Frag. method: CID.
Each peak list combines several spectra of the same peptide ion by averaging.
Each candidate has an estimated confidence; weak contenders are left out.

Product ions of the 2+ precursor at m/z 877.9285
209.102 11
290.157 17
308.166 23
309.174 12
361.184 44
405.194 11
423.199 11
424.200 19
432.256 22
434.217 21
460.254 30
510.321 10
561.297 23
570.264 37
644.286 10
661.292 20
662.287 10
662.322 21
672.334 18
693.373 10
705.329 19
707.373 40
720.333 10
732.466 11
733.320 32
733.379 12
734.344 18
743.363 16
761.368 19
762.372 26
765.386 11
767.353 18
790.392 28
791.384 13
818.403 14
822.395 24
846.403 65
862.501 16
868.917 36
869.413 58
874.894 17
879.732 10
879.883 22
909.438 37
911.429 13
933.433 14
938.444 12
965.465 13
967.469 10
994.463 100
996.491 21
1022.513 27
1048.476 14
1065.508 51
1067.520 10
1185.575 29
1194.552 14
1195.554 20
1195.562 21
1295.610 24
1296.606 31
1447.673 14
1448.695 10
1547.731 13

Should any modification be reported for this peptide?
Modifications to report: none.

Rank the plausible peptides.
HAVDFYISDFQSGLR
Conf.: very high, 99%
Close rivals: -

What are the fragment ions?
y4: 432.256
y6: 707.373
y7: 822.395
y8: 909.438
y9: 1022.513
y10: 1185.575
y12: 1447.673
b2: 209.102
b3: 308.166
b4: 423.199
b5: 570.264
b6: 733.320
b7: 846.403
b8: 933.433
b9: 1048.476
b10: 1195.554
b11++: 662.287
b13++: 734.344
b3-H2O: 290.157
b4-H2O: 405.194
a6: 705.329
a7: 818.403
precursor-H2O++: 868.917
precursor-NH3++: 869.413
y12 13C: 1448.695

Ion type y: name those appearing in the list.
y4, y6, y7, y8, y9, y10 and y12.

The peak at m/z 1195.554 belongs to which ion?
The signal at m/z 1195.554 is annotated b10: the first 10 residues (HAVDFYISDF), charge 1+.

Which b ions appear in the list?
b2, b3, b4, b5, b6, b7, b8, b9, b10, b11 and b13.